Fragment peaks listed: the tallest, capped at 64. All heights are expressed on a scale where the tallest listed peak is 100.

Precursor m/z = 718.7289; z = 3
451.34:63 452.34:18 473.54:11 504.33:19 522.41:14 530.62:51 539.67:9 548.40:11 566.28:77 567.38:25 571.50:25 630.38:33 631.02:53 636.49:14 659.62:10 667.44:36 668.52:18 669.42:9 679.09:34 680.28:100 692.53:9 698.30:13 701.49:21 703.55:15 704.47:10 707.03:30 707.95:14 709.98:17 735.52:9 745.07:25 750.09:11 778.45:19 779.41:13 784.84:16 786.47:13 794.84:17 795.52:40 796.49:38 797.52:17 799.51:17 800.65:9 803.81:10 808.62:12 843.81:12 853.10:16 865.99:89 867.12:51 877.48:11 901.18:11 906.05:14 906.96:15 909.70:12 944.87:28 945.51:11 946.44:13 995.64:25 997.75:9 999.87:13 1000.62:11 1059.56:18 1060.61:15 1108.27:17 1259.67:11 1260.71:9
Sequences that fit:
1) [+304.2071]-INEGDLIAEVETDK[+304.2071] 99%
Modified residues: a TMTpro tag on the N-terminus and a TMTpro tag on K14 | Chemical formula: C81[13C]14H158N18[15N]4O33 | Matched intensity: 43% | Bonds covered: 7 of 13 | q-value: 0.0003 | Taxon: Homo sapiens | Neutral mass: 2153.165 Da | Order not shown by the fragments: I1-L6, A8-E9
Assigned peaks:
451.34 63 y1
452.34 18 y1 isotope
473.54 11 ?
504.33 19 a2
522.41 14 ?
530.62 51 b7^2+
539.67 9 ?
548.40 11 y7^2+ or y2-18
566.28 77 y2
567.38 25 y2 isotope
571.50 25 ?
630.38 33 b9^2+
631.02 53 ?
636.49 14 ?
659.62 10 ?
667.44 36 y3
668.52 18 y3 isotope
669.42 9 ?
679.09 34 ?
680.28 100 b10^2+
692.53 9 ?
698.30 13 ?
701.49 21 ?
703.55 15 ?
704.47 10 ?
707.03 30 ?
707.95 14 ?
709.98 17 ?
735.52 9 b11-18^2+
745.07 25 ?
750.09 11 ?
778.45 19 y4-18
779.41 13 ?
784.84 16 ?
786.47 13 ?
794.84 17 ?
795.52 40 ?
796.49 38 y4
797.52 17 y4 isotope
799.51 17 ?
800.65 9 ?
803.81 10 ?
808.62 12 ?
843.81 12 ?
853.10 16 ?
865.99 89 ?
867.12 51 ?
877.48 11 y5-18
901.18 11 ?
906.05 14 ?
906.96 15 ?
909.70 12 ?
944.87 28 ?
945.51 11 ?
946.44 13 b6
995.64 25 ?
997.75 9 ?
999.87 13 ?
1000.62 11 ?
1059.56 18 b7
1060.61 15 b7 isotope
1108.27 17 ?
1259.67 11 b9
1260.71 9 b9 isotope

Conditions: Taxonomy: Homo sapiens. Experimental condition: strain: HEK293T; material: cultured cells; extract: AHA-labelled newly synthesized proteins, streptavidin enrichment. Peptides were generated by digestion with trypsin. Instrument: Orbitrap Fusion Lumos, CID. Low-resolution MS/MS; allow 0.5 m/z on fragment masses.